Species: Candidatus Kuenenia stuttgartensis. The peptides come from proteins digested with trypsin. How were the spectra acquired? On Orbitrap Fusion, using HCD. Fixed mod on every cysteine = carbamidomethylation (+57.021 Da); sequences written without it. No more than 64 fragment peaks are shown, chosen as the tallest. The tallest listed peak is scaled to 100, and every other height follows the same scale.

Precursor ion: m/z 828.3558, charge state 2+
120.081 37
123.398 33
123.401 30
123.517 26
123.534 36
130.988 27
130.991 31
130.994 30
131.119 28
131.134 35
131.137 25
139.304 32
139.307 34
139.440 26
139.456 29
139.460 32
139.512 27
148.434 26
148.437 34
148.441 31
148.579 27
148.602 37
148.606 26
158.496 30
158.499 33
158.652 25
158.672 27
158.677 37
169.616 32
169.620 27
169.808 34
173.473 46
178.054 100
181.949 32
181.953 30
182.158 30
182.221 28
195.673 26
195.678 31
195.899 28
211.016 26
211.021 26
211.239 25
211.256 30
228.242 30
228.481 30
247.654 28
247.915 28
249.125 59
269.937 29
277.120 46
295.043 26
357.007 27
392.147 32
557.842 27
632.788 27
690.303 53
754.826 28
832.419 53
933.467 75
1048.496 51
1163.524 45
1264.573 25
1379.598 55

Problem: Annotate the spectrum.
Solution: 832.419 y_7, 933.467 y_8 +T, 1048.496 y_9 +D, 1163.524 y_10 +D, 1264.573 y_11 +T, 632.788 y_11 2+, 1379.598 y_12 +D, 690.303 y_12 2+, 754.826 y_13 2+ +E, 277.120 b_2 +FE, 392.147 b_3 +D, 249.125 a_2, 120.081 immonium F

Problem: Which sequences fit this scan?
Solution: FEDTDDTGEEDRVK
Assignment confidence: very strong, 99%
Other candidates: none close